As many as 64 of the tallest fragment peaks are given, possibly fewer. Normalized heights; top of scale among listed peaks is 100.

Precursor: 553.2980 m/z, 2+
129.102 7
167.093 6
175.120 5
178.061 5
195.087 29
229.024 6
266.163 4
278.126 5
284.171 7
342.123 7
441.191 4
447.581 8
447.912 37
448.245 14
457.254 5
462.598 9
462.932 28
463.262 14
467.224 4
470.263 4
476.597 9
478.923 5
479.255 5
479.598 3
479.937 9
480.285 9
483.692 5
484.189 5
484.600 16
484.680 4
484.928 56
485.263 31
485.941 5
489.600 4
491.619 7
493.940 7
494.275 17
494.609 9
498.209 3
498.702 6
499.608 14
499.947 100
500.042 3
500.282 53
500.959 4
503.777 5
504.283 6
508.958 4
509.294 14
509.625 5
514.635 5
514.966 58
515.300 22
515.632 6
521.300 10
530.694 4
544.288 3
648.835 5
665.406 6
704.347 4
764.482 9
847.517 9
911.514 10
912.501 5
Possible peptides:
* GHM(ox)VGKPVHK 0.90
Modifications: oxidation on M3; Monoisotopic mass: 1104.5862 Da; Explained intensity: 18%; Bonds covered: 6 of 9; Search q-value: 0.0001; Protein: Connector enhancer of kinase suppressor of ras 2 (CNKSR2, Q8WXI2); Protein's organism: Homo sapiens; Neutral mass: 1104.581 Da
Ion assignments: 284.17 [y2], 480.29 [y4], 665.41 [y6], 764.48 [y7], 911.51 [y8], 195.09 [b2], 342.12 [b3], 441.19 [b4], 498.21 [b5], 129.10 [y1-H2O], 463.26 [y4-NH3], 847.52 [y8-CH4SO], 278.13 [b3-CH4SO], 167.09 [a2], 521.30 [parent-CH4SO 2+], 544.29 [parent-H2O 2+]

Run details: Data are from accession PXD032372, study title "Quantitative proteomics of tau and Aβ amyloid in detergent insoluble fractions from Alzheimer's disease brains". The sample is from Homo sapiens. Sample conditions: material: frontal cortex; clinical group: Alzheimer's disease. Protease for the digest: trypsin. Run on Orbitrap Eclipse, fragmented with HCD.